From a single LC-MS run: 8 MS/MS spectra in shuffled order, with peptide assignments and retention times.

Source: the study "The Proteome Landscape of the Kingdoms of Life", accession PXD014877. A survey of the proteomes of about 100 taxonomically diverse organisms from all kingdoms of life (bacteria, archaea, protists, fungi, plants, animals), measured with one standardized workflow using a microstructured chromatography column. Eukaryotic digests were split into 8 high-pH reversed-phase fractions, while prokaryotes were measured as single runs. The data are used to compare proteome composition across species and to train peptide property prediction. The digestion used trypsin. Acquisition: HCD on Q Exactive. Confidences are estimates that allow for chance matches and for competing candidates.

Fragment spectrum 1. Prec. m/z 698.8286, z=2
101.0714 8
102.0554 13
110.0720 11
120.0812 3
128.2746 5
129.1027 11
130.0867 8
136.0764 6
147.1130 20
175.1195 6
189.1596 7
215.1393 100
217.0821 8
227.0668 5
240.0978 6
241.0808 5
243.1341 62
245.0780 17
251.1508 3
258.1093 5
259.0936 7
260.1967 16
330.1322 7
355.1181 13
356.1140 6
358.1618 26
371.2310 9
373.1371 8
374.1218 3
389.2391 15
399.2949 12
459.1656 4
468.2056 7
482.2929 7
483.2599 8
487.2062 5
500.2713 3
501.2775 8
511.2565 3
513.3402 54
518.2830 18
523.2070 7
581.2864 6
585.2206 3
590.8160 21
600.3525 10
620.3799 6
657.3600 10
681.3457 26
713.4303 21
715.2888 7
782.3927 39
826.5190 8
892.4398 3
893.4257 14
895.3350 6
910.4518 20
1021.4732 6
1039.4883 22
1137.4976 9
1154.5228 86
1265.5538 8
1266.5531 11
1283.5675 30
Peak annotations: {"147.1130": "y1 +K", "260.1967": "y2 +L", "389.2391": "y3 +E", "518.2830": "y4 +E", "681.3457": "y5 +Y", "782.3927": "y6 +T", "910.4518": "y7 +Q", "1039.4883": "y8 +E", "1154.5228": "y9 +D", "1283.5675": "y10 +E", "243.1341": "b2 +IE", "358.1618": "b3 +D", "487.2062": "b4 +E", "129.1027": "y1-H2O", "130.0867": "y1-NH3", "371.2310": "y3-H2O", "500.2713": "y4-H2O", "892.4398": "y7-H2O", "893.4257": "y7-NH3", "1137.4976": "y9-NH3", "1265.5538": "y10-H2O", "215.1393": "a2", "217.0821": "internal ED-CO", "227.0668": "internal ED-H2O", "240.0978": "internal EQ-H2O", "241.0808": "internal EE-H2O", "245.0780": "internal ED", "258.1093": "internal EQ", "259.0936": "internal EE", "373.1371": "internal DEQ", "374.1218": "internal EDE", "523.2070": "internal TYEE", "101.0714": "imm. Q", "102.0554": "imm. E", "136.0764": "imm. Y", "1266.5531": "y10-H2O isotope"}
Peptide: IEDEQTYEELK, 99%
RT: 68.3 min

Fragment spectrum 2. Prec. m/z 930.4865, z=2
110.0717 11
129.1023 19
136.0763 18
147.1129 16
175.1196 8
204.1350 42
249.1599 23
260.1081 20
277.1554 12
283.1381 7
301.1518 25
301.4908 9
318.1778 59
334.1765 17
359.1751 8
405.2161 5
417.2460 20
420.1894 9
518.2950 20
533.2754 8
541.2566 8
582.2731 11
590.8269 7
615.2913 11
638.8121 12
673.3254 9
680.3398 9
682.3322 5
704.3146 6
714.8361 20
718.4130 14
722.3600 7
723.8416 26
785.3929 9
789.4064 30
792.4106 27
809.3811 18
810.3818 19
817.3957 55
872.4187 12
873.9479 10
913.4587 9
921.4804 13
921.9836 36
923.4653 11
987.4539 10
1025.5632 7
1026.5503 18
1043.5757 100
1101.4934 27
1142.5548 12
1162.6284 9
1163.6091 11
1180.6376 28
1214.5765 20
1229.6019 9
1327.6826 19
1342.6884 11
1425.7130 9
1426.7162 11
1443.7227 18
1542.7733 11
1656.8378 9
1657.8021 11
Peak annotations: {"147.1129": "y1 +K", "204.1350": "y2 +G", "318.1778": "y3 +N", "417.2460": "y4 +V", "518.2950": "y5 +T", "718.4130": "y7 +SL", "1043.5757": "y10 +PEV", "1180.6376": "y11 +H", "590.8269": "y11++", "1327.6826": "y12 +F", "792.4106": "y15++ +GAQ", "873.9479": "y16++ +Y", "277.1554": "b2 +LY", "334.1765": "b3 +G", "405.2161": "b4 +A", "533.2754": "b5 +Q", "680.3398": "b6 +F", "817.3957": "b7 +H", "1142.5548": "b10 +PEV", "1229.6019": "b11 +S", "615.2913": "b11++", "1342.6884": "b12 +L", "1443.7227": "b13 +T", "722.3600": "b13++", "1542.7733": "b14 +V", "1656.8378": "b15 +N", "129.1023": "y1-H2O", "301.1518": "y3-NH3", "1025.5632": "y10-H2O", "1026.5503": "y10-NH3", "1162.6284": "y11-H2O", "1163.6091": "y11-NH3", "1425.7130": "b13-H2O", "1426.7162": "b13-NH3", "249.1599": "a2", "789.4064": "a7", "921.4804": "p-H2O++", "921.9836": "p-NH3++", "420.1894": "internal YGAQ", "110.0717": "imm. H", "136.0763": "imm. Y"}
Peptide: LYGAQFHPEVSLTVNGK, 99%
RT: 121.1 min

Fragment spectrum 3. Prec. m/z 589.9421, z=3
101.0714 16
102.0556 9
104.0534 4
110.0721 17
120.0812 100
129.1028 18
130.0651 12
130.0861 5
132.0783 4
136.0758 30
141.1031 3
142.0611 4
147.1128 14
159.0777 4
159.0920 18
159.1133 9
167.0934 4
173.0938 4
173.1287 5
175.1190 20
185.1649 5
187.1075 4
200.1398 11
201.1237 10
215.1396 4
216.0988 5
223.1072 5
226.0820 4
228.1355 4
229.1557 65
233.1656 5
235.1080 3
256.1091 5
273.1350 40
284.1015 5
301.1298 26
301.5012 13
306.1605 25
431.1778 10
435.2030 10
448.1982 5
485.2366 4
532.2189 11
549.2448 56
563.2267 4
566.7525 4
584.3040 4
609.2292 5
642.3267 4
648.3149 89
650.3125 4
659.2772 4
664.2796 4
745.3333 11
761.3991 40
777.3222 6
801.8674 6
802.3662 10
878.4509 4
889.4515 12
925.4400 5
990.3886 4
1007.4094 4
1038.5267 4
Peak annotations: {"175.1190": "y1 +R", "306.1605": "y2 +M", "435.2030": "y3 +E", "549.2448": "y4 +N", "648.3149": "y5 +V", "761.3991": "y6 +L", "889.4515": "y7 +Q", "301.1298": "b2 +NW", "448.1982": "b3 +F", "563.2267": "b4 +D", "664.2796": "b5 +T", "532.2189": "y4-NH3", "284.1015": "b2-NH3", "990.3886": "b8-NH3", "273.1350": "a2", "216.0988": "internal TN", "101.0714": "imm. Q", "102.0556": "imm. E", "104.0534": "imm. M", "120.0812": "imm. F", "159.0920": "imm. W"}
Peptide: NWFDTTNQLVNEMR, 99%
RT: 170.5 min

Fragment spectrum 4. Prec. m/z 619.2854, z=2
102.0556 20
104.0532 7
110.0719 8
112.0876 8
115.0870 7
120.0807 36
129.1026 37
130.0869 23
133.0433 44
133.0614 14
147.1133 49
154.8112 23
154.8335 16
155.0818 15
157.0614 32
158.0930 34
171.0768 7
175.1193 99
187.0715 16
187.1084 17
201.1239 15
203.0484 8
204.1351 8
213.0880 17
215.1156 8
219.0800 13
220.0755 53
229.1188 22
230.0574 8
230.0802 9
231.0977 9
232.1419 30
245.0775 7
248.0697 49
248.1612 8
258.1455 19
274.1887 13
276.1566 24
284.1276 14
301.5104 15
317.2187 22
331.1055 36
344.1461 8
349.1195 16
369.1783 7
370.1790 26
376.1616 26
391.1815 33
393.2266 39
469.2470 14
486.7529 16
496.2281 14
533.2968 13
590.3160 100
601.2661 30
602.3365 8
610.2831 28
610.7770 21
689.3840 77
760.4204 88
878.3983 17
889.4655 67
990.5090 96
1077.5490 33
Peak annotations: {"147.1133": "y1 +K", "317.2187": "y3 +GI", "533.2968": "y5 +SE", "590.3160": "y6 +G", "689.3840": "y7 +V", "760.4204": "y8 +A", "889.4655": "y9 +E", "990.5090": "y10 +T", "1077.5490": "y11 +S", "248.0697": "b2 +C[Carbamidomethyl]S", "349.1195": "b3 +T", "129.1026": "y1-H2O", "130.0869": "y1-NH3", "486.7529": "y10-H2O++", "230.0574": "b2-H2O", "331.1055": "b3-H2O", "133.0433": "a1", "220.0755": "a2", "610.2831": "p-H2O++", "610.7770": "p-NH3++", "187.0715": "internal EG", "213.0880": "internal TE-H2O", "231.0977": "internal TE", "102.0556": "imm. E"}
Peptide: C[Carbamidomethyl]STEAVGSEGIK, 90%
RT: 46.1 min

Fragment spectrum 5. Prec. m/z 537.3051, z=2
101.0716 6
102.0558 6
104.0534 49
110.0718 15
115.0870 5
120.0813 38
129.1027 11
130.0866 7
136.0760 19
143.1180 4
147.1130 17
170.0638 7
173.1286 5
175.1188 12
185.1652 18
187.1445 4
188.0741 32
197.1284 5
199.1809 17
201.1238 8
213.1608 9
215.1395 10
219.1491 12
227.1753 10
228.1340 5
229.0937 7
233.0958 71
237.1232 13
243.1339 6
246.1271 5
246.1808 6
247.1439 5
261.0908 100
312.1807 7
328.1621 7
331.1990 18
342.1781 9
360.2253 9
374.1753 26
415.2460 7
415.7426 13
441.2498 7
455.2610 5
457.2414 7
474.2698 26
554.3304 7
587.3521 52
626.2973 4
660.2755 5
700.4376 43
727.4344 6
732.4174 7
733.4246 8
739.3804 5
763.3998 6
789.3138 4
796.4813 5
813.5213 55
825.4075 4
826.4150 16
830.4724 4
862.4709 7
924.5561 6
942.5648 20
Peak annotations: {"147.1130": "y1 +K", "246.1808": "y2 +V", "360.2253": "y3 +N", "474.2698": "y4 +N", "587.3521": "y5 +L", "700.4376": "y6 +L", "813.5213": "y7 +L", "942.5648": "y8 +E", "261.0908": "b2 +ME", "374.1753": "b3 +L", "129.1027": "y1-H2O", "130.0866": "y1-NH3", "457.2414": "y4-NH3", "924.5561": "y8-H2O", "233.0958": "a2", "199.1809": "internal LL-CO", "215.1395": "internal EL-CO", "227.1753": "internal LL", "228.1340": "internal LN", "229.0937": "internal NN", "243.1339": "internal EL", "328.1621": "internal NNV", "342.1781": "internal LNN", "441.2498": "internal LNNV", "455.2610": "internal LLNN", "102.0558": "imm. E", "104.0534": "imm. M"}
Peptide: MELLLNNVK, 99%
RT: 116.8 min

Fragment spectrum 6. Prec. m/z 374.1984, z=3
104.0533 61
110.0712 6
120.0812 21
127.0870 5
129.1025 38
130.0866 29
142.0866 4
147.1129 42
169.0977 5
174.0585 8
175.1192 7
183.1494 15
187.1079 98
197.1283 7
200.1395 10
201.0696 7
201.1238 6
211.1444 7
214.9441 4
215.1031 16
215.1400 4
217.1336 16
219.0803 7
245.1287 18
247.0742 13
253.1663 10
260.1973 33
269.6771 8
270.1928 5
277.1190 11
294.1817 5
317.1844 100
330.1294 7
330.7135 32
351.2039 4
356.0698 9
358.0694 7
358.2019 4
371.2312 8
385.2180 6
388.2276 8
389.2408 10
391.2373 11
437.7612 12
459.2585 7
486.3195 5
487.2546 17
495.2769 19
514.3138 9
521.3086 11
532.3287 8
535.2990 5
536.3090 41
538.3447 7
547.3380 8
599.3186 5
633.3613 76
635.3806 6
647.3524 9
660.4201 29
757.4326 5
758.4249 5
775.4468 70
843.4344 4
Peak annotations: {"147.1129": "y1 +K", "294.1817": "y2 +F", "391.2373": "y3 +P", "547.3380": "y4 +R", "660.4201": "y5 +L", "330.7135": "y5++", "775.4468": "y6 +D", "388.2276": "y6++", "437.7612": "y7++ +V", "495.2769": "y8++ +D", "247.0742": "b2 +MD", "129.1025": "y1-H2O", "130.0866": "y1-NH3", "757.4326": "y6-H2O", "758.4249": "y6-NH3", "219.0803": "a2", "330.1294": "internal DVD", "385.2180": "internal DLR", "514.3138": "internal LRPF", "104.0533": "imm. M", "120.0812": "imm. F"}
Peptide: MDVDLRPFK, 99%
RT: 105.4 min

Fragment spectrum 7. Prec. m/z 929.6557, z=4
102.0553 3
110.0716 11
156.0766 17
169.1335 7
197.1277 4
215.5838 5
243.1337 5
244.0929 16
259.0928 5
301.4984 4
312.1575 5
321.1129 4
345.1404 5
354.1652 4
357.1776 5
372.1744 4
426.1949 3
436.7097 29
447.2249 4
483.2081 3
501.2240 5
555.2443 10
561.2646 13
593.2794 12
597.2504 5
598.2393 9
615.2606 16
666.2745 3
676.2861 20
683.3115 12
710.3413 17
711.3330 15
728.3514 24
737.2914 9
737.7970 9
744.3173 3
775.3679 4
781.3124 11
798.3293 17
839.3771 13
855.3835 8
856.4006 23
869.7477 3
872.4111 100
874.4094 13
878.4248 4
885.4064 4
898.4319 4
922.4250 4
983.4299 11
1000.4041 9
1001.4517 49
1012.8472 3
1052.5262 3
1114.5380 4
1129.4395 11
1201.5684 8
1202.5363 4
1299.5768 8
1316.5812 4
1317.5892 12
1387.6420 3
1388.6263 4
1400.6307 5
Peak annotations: {"447.2249": "y4", "561.2646": "y5 +N", "676.2861": "y6 +D", "775.3679": "y7 +V", "872.4111": "y8 +P", "436.7097": "y8++", "1001.4517": "y9 +E", "1114.5380": "y10 +I", "1201.5684": "y11 +S", "1316.5812": "y12 +D", "1387.6420": "y13 +A", "259.0928": "b2 +EE", "372.1744": "b3 +I", "501.2240": "b4 +E", "615.2606": "b5 +N", "728.3514": "b6 +I", "856.4006": "b7 +Q", "1052.5262": "b9 +PV", "855.3835": "y8-NH3", "983.4299": "y9-H2O", "1299.5768": "y12-NH3", "354.1652": "b3-H2O", "483.2081": "b4-H2O", "597.2504": "b5-H2O", "598.2393": "b5-NH3", "710.3413": "b6-H2O", "711.3330": "b6-NH3", "839.3771": "b7-NH3", "102.0553": "a1", "169.1335": "internal PV-CO", "197.1277": "internal PV", "243.1337": "internal EI", "244.0929": "internal EN", "312.1575": "internal PVD", "345.1404": "internal ETN", "357.1776": "internal IEN", "555.2443": "internal PVDNE"}
Peptide: EEIENIQPVDNEQDMAETNEADSIEPVDNENGK, 99%
RT: 119.8 min

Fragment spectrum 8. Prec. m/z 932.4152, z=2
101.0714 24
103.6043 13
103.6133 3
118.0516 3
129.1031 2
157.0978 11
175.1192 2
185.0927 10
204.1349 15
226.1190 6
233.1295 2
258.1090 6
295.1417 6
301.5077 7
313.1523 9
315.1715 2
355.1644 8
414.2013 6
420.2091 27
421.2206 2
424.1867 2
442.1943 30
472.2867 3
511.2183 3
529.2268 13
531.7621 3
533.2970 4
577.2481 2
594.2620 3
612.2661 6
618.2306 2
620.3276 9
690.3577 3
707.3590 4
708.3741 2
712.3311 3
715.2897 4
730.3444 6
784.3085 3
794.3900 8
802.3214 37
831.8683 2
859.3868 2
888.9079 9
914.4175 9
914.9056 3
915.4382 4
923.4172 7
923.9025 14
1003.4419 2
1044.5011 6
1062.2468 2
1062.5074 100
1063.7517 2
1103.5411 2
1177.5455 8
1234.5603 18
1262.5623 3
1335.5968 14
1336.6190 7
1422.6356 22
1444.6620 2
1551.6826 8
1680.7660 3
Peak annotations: {"204.1349": "y2 +GK", "420.2091": "y4 +SE", "533.2970": "y5 +I", "620.3276": "y6 +S", "707.3590": "y7 +S", "794.3900": "y8 +S", "1062.5074": "y11 +PGN", "531.7621": "y11++", "1177.5455": "y12 +D", "1234.5603": "y13 +G", "1335.5968": "y14 +T", "1422.6356": "y15 +S", "1551.6826": "y16 +E", "888.9079": "y18++ +PQ", "185.0927": "b2 +SP", "313.1523": "b3 +Q", "442.1943": "b4 +E", "529.2268": "b5 +S", "802.3214": "b8 +TGD", "129.1031": "y1-H2O", "315.1715": "y3-H2O", "1044.5011": "y11-H2O", "831.8683": "y17-NH3++", "295.1417": "b3-H2O", "424.1867": "b4-H2O", "511.2183": "b5-H2O", "612.2661": "b6-H2O", "784.3085": "b8-H2O", "157.0978": "a2", "414.2013": "a4", "923.4172": "p-H2O++", "923.9025": "p-NH3++", "226.1190": "internal PQ", "258.1090": "internal QE", "355.1644": "internal PQE", "101.0714": "imm. Q"}
Peptide: SPQESTGDPGNSSSISEGK, 99%
RT: 40.2 min